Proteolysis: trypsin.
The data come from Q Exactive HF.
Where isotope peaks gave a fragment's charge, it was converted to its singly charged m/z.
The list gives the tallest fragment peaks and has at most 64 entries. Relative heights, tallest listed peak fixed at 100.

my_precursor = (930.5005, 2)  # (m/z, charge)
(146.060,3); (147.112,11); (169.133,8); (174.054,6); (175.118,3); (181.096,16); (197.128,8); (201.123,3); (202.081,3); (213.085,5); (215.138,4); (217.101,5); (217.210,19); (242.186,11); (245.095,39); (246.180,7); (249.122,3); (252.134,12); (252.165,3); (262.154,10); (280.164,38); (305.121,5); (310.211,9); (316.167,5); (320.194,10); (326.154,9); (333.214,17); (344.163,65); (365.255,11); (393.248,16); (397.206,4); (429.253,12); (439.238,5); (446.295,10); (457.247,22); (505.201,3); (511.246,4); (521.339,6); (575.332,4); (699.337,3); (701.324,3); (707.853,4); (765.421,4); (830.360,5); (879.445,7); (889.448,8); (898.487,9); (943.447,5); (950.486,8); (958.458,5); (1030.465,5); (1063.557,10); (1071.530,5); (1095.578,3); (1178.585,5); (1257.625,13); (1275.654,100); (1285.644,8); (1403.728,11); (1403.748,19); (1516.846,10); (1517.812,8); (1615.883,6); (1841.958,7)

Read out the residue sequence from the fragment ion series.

Precursor at m/z 930.5005 and 2+, hence neutral mass 1858.986 Da.

In the y series, reading runs from the C-terminus and begins at water plus a proton (19.018):
y1 147.112: +128.094 = K
y2 246.180: +99.068 = V
y3 333.214: +87.034 = S
y4 446.295: +113.081 = L/I
y5 575.332: +129.037 = E
y6 765.421: +190.089 = W(+3.99)
y7 879.445: +114.024 = N
y8 950.486: +71.041 = A
y10 1178.585: +228.099 = a gap that could be D + L/I, or E + V, or M + P, or N + N
y11 1275.654: +97.069 = P
y12 1403.748: +128.094 = K
y13 1516.846: +113.098 = L/I
Subtract the last y ion from the whole peptide (MH+): 343.15 = a stretch that the mass alone does not identify

b series, N-terminal end first, starting from the mass of a proton (1.007):
b2 245.095: +244.088 = a gap that could be D + E, or M(+15.99) + P
b3 344.163: +99.068 = V
b4 457.247: +113.084 = L/I
b? 1095.578: +638.331 = a stretch that the mass alone does not identify
b? 1285.644: +190.066 = W(+3.99)

Result: [gap 244.088]VLKP[gap 228.099]ANW[+3.9949]ELSVK, incomplete where a mass is shown. Leu and Ile weigh the same, so both are written L.

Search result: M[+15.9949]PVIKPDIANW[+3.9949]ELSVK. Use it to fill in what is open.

244.088: M[+15.9949]P, 244.088 by calculation
228.099: DI, 228.111 by calculation
Its calculated mass is 1858.986 Da, and the precursor gives 1858.986.

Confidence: 0.90
Assignments: 1275.654 -> y11; 344.163 -> b3; 245.095 -> b2; 280.164 -> b3-64; 457.247 -> b4; 1403.748 -> y12; 333.214 -> y3; 393.248 -> b4-64; 181.096 -> b2-64; 1257.625 -> y11-18; 429.253 -> a4; 242.186 -> internal IK; 147.112 -> y1; 1516.846 -> y13; 446.295 -> y4; 326.154 -> b3-18; 310.211 -> internal PVI; 950.486 -> y8; 169.133 -> internal PV-28; 197.128 -> internal PV; 1285.644 -> b11; 879.445 -> y7; 246.180 -> y2; 1615.883 -> y14; 521.339 -> b5-64; 1178.585 -> y10; 217.101 -> a2; 305.121 -> internal NW[+3.9949]; 439.238 -> b4-18; 213.085 -> internal PD; 316.167 -> a3; 397.206 -> internal PDIA; 575.332 -> y5; 511.246 -> internal PDIAN; 765.421 -> y6; 707.853 -> b12(2+); 699.337 -> b12-17(2+); 201.123 -> internal LS; 505.201 -> internal ANW[+3.9949]E; 701.324 -> internal PDIANW[+3.9949]; 1095.578 -> b10